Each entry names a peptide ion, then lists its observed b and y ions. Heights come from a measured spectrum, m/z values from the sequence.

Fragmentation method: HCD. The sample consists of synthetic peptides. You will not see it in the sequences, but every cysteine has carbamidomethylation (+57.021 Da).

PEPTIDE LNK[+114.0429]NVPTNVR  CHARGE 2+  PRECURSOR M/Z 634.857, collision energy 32
<pre>
175.12 ... 70 [y1]
274.19 ... 30 [y2]
470.27 ... 140 [b3]
521.29 ... 70 [y8++]
586.33 ... 1000 [y5]
683.38 ... 60 [b5]
685.40 ... 220 [y6]
799.44 ... 400 [y7]
1041.58 ... 120 [y8]
</pre>

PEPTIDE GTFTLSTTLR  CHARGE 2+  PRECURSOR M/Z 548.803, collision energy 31
<pre>
159.08 ... 90 [b2]
175.12 ... 80 [y1]
288.20 ... 20 [y2]
306.14 ... 30 [b3]
389.25 ... 60 [y3]
407.19 ... 80 [b4]
490.30 ... 190 [y4]
520.28 ... 10 [b5]
577.33 ... 1000 [y5]
690.41 ... 610 [y6]
791.46 ... 530 [y7]
938.53 ... 160 [y8]
</pre>

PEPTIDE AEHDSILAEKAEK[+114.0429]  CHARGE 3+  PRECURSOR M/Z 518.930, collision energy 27
<pre>
201.09 ... 140 [b2]
261.16 ... 200 [y1]
295.17 ... 10 [y4++]
327.15 ... 60 [b6++]
338.15 ... 130 [b3]
383.69 ... 130 [b7++]
390.20 ... 40 [y2]
395.21 ... 80 [y6++]
419.21 ... 80 [b8++]
451.75 ... 90 [y7++]
461.24 ... 90 [y3]
483.73 ... 20 [b9++]
540.20 ... 300 [b5]
547.78 ... 80 [b10++]
583.30 ... 120 [b11++]
589.33 ... 120 [y4]
647.82 ... 350 [b12++]
653.29 ... 1000 [b6]
677.85 ... 100 [y11++]
718.37 ... 220 [y5]
742.37 ... 10 [y12++]
766.37 ... 330 [b7]
789.41 ... 440 [y6]
837.41 ... 110 [b8]
902.49 ... 90 [y7]
966.45 ... 80 [b9]
1094.55 ... 20 [b10]
</pre>

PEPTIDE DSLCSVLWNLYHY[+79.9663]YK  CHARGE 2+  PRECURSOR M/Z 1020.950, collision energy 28
<pre>
147.11 ... 190 [y1]
203.07 ... 30 [b2]
310.18 ... 130 [y2]
316.15 ... 210 [b3]
476.18 ... 130 [b4]
553.21 ... 280 [y3]
563.21 ... 50 [b5]
662.28 ... 160 [b6]
690.26 ... 390 [y4]
775.37 ... 150 [b7]
853.33 ... 350 [y5]
863.38 ... 380 [y12++]
919.92 ... 100 [y13++]
961.44 ... 40 [b8]
963.44 ... 130 [y14++]
966.41 ... 260 [y6]
1080.46 ... 610 [y7]
1188.57 ... 50 [b10]
1266.53 ... 1000 [y8]
1379.62 ... 840 [y9]
1478.69 ... 150 [y10]
1565.72 ... 340 [y11]
1725.75 ... 120 [y12]
</pre>

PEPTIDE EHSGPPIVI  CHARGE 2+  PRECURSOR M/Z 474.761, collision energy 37
<pre>
132.10 ... 760 [y1]
231.17 ... 650 [y2]
254.61 ... 400 [b5++]
267.11 ... 490 [b2]
303.14 ... 350 [b6++]
354.14 ... 230 [b3]
411.16 ... 600 [b4]
508.22 ... 1000 [b5]
605.27 ... 310 [b6]
718.35 ... 740 [b7]
817.42 ... 80 [b8]
</pre>